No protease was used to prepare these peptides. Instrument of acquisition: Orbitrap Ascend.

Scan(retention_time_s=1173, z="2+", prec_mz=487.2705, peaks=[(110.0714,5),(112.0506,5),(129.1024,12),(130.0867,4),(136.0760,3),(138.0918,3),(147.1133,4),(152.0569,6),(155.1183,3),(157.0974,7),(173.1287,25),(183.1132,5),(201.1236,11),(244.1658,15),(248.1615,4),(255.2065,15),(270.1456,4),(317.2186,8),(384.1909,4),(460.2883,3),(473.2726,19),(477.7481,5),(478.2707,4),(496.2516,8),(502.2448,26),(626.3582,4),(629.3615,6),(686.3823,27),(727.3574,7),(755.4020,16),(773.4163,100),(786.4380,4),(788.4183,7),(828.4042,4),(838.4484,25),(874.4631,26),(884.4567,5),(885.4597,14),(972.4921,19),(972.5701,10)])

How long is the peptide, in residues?
A total of 10 residues.

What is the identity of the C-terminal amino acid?
K, that is, lysine.

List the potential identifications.
VTSGGSLQPK (prob. 0.99)

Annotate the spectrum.
y1-18 129.1024 | y1-17 130.0867 | y1 147.1133 | a2 173.1287 | b2-18 183.1132 | b2 201.1236 | y2 244.1658 | b3-18 270.1456 | b5-18 384.1909 | y6 629.3615 | y7 686.3823 | y8-18 755.4020 | y8 773.4163 | y9 874.4631

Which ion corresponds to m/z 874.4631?
The ion y9 accounts for m/z 874.4631: the last 9 residues (TSGGSLQPK), charge 1+.

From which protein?
tRNA (adenine(58)-N(1))-methyltransferase non-catalytic subunit TRM6 (TRMT6, Q9UJA5), residues 68 to 77.